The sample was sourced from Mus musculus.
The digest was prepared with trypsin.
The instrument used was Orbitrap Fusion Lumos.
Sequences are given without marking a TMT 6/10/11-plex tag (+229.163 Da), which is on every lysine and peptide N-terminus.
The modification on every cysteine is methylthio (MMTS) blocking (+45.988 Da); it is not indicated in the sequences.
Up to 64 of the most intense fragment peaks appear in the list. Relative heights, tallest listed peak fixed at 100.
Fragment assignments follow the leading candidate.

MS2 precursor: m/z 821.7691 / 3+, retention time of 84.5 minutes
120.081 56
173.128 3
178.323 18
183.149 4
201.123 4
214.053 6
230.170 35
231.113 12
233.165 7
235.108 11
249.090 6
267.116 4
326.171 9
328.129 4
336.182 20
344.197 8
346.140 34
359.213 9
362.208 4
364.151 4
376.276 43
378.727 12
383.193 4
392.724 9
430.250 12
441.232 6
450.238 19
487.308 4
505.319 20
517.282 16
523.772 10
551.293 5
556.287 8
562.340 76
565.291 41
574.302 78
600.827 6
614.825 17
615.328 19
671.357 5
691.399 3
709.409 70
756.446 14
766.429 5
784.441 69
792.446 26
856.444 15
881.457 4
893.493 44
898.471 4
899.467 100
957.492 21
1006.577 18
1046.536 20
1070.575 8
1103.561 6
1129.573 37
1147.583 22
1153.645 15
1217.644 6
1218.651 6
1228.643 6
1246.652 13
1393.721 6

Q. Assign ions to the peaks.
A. 120.081 immonium F, 173.128 internal TV-CO, 201.123 internal TV, 230.170 tag ion, 249.090 internal TM[+15.9949], 326.171 internal PIN[+0.9840], 344.197 internal FLT-H2O, 346.140 internal N[+0.9840]FT-H2O, 359.213 b_1, 362.208 internal FLT, 364.151 internal N[+0.9840]FT, 376.276 y_1, 383.193 internal GPIN[+0.9840], 430.250 b_2, 487.308 y_2-H2O, 505.319 y_2, 517.282 b_3, 562.340 y_3, 574.302 b_4, 671.357 b_5, 691.399 y_4-H2O, 709.409 y_4, 756.446 a_6, 766.429 b_6-H2O, 784.441 b_6, 792.446 y_5-CH4SO, 856.444 y_5, 881.457 b_7-H2O, 893.493 y_6-CH4SO, 899.467 b_7, 957.492 y_6, 1006.577 y_7-CH4SO, 1046.536 b_8, 1070.575 y_7, 1129.573 b_9-H2O, 1147.583 b_9, 1153.645 y_8-CH4SO, 1217.644 y_8, 1218.651 a_10, 1228.643 b_10-H2O, 1246.652 b_10, 1393.721 b_11

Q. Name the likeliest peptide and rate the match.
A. EASGPIN[+0.9840]FTVFLTM[+15.9949]FGEK
Estimated confidence: secure

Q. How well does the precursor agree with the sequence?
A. The deviation from the calculated m/z of 821.7676 is +1.9 ppm.